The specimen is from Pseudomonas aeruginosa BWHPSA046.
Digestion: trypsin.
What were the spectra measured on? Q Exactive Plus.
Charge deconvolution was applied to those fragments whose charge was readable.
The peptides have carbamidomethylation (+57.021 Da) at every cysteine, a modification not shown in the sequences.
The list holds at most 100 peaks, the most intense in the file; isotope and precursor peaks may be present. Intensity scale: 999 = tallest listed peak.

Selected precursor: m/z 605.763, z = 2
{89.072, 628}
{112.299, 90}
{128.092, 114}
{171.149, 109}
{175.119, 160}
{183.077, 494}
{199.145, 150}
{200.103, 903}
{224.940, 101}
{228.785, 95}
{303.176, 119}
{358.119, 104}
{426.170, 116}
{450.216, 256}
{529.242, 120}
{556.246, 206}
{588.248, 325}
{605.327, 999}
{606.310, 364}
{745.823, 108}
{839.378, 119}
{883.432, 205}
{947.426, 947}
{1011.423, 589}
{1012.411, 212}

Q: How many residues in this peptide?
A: The peptide has 10 residues.

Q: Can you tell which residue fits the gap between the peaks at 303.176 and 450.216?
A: gap=147.040; residue=methionine (M) with oxidation; residue mass=147.035

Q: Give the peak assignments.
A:
- y1 +R, 175.12
- y2 +Q, 303.18
- y3 +M[Oxidation], 450.22
- y6 +EM[Oxidation]L, 839.38
- y8 +GD, 1011.42
- b2 +AQ, 200.10
- y8-CH4SO, 947.43
- b2-NH3, 183.08

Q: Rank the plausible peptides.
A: AQGDEM[Oxidation]LM[Oxidation]QR
Chance of being right: 99%
Other candidates: none in contention

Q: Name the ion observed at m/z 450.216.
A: The peak at m/z 450.216 belongs to y3, i.e. the last 3 residues (MQR), charge 1+.